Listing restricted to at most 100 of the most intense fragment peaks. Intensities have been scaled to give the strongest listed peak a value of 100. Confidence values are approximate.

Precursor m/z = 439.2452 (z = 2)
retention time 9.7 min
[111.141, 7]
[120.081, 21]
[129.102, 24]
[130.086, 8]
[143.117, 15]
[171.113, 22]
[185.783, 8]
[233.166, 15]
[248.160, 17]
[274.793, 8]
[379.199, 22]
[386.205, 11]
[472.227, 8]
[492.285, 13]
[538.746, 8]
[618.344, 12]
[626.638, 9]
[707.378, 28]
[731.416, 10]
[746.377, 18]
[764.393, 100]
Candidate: LGSQIMTK
Confidence: 0.99
Alternatives: nothing close
Matched intensity: 72%
Bonds covered: 5 of 7
From protein: Large ribosomal subunit protein uL13 (rplM, A0A4V1GM15)
Residues: 117-124
Protein's organism: Eubacterium maltosivorans
Measured neutral mass: 876.476 Da
Order not fixed by the main ion series: S3-Q4, T7-K8
Assigned peaks: 129.102 [y1-H2O]; 130.086 [y1-NH3]; 143.117 [a2]; 171.113 [b2]; 248.160 [y2]; 379.199 [y3]; 386.205 [b4]; 492.285 [y4]; 707.378 [y6]; 746.377 [y7-H2O]; 764.393 [y7]

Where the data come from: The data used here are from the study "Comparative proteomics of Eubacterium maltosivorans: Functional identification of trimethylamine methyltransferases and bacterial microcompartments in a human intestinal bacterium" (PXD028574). Sample origin: Eubacterium maltosivorans. Experimental condition: material: cells; medium: basal medium with 2.5 g/L peptone and 2.5 g/L yeast extract; treatment: carnitine; dose: 20 mM; time: late exponential phase. Protein digestion was performed with trypsin. Fragmentation was carried out by HCD, with Orbitrap Exploris 480 as the instrument.